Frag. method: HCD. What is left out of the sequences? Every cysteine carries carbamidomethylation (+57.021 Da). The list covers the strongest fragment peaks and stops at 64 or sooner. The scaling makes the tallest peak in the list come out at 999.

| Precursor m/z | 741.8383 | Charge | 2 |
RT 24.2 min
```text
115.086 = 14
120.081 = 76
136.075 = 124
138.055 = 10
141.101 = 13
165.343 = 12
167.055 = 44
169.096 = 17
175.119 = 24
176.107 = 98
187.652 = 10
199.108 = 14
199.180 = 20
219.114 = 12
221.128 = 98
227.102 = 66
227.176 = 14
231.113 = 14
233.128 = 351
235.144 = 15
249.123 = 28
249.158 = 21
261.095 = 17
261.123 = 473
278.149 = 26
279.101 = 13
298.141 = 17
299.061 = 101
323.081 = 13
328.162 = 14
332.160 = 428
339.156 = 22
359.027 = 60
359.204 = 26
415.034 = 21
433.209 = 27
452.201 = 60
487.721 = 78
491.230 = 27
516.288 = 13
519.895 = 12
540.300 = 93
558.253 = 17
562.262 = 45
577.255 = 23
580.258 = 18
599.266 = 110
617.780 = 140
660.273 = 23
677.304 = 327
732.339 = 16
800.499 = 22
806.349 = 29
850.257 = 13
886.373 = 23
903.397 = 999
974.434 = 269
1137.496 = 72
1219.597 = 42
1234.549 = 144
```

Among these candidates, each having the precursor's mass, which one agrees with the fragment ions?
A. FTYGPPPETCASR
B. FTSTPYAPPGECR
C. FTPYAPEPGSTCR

C, that is, FTPYAPEPGSTCR.

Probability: 0.99
Fragment annotation: imm(F) = 120.081 | imm(Y) = 136.075 | int(AP-CO) = 141.101 | int(AP) = 169.096 | y1 = 175.119 | int(TP) = 199.108 | a2 = 221.128 | int(PE) = 227.102 | b2-H2O = 231.113 | int(PY-CO) = 233.128 | b2 = 249.123 | int(PY) = 261.123 | int(APE) = 298.141 | b3-H2O = 328.162 | int(PYA) = 332.160 | y6(2+) = 339.156 | int(TPYA) = 433.209 | y8(2+) = 452.201 | y9(2+) = 487.721 | b4-H2O = 491.230 | int(PYAPE) = 558.253 | b5-H2O = 562.262 | y11(2+) = 617.780 | y6-NH3 = 660.273 | y6 = 677.304 | y7 = 806.349 | y8-NH3 = 886.373 | y8 = 903.397 | y9 = 974.434 | y10 = 1137.496 | y11 = 1234.549